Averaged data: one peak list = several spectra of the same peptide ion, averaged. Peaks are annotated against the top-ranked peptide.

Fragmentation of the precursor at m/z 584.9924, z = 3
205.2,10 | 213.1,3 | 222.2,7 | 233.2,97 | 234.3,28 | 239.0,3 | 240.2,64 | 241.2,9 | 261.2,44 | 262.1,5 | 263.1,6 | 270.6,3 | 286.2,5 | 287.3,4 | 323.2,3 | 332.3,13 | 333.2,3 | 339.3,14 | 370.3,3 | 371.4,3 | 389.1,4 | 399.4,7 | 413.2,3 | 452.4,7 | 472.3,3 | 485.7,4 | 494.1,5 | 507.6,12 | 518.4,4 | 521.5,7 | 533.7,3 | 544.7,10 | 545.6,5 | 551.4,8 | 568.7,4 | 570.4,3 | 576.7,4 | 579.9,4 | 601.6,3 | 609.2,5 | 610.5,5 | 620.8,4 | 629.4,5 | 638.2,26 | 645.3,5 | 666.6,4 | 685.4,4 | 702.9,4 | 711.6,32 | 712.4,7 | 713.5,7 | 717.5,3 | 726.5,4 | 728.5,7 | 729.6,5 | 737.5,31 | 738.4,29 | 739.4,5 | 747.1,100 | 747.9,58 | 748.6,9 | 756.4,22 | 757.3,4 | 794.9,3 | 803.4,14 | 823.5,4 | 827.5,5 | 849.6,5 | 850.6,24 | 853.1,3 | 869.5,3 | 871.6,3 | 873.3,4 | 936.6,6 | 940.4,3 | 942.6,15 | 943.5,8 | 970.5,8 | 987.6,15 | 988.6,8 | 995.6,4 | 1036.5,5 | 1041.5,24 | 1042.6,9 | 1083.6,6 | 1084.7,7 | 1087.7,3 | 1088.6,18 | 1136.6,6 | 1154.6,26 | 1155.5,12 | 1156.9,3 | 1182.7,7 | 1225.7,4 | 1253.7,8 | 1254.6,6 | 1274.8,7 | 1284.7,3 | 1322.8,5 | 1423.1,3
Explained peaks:
- a2, 233.2
- b4(2+), 240.2
- b2, 261.2
- b3, 332.3
- b10(2+) or y10(2+), 544.7
- y5, 551.4
- y12(2+), 638.2
- y13(2+), 711.6
- y7, 737.5
- y14(2+), 747.1
- y15(2+), 803.4
- y8, 850.6
- y9, 987.6
- y9 M+1, 988.6
- b10, 1087.7
- y10, 1088.6
- y12, 1274.8
First choice: FLAFGETHLADVL(+6.02)VSK, near certain, 99%
PTMs: a heavy SILAC label on L13
Chemical formula: C76[13C]6H127N19O23
Bond coverage: 10 of 15
Species: Escherichia coli
Stretches of unproven order: G5-E6, V12-K16

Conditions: Sample from Escherichia coli. Note that fragmentation was by HCD. Fragments were measured at unit resolution, so match them within 0.5 m/z.